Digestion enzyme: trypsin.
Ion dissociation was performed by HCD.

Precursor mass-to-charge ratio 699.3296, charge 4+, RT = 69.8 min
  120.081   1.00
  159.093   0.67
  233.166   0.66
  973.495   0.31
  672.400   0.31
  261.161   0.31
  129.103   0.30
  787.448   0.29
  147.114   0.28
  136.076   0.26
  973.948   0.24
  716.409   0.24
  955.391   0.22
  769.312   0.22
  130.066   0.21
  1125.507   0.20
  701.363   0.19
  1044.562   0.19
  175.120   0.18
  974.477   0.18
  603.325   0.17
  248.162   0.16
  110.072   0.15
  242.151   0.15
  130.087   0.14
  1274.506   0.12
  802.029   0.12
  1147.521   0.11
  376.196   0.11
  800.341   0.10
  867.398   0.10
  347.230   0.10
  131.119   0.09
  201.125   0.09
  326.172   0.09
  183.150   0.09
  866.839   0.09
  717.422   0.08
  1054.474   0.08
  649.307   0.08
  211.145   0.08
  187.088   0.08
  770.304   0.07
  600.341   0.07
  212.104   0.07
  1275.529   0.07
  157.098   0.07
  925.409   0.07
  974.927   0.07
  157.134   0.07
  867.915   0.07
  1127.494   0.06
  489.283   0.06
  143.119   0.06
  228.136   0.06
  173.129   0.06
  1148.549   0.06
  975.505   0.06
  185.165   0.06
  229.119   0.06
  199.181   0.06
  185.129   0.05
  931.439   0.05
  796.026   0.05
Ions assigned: 147.11 = y1 +K, 248.16 = y2 +T, 347.23 = y3 +V, 672.40 = y6 +PLD, 649.31 = y16+++, 261.16 = b2 +LF, 129.10 = y1-H2O, 130.09 = y1-NH3, 233.17 = a2, 326.17 = internal-DPL, 110.07 = imm. H, 120.08 = imm. F
Candidate peptides:
  LFIQTMDPDHEDRFDFDPLDVTK - 0.85
  none of these - 0.15
Modifications: none
Molecular formula: C125H184N30O41S
Error: -2.3 ppm
Intensity explained: 35%
Bond coverage: 6 of 22
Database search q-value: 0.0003
Order not fixed by the main ion series: L1-F2, I3-D7, P8-D17, P18-D20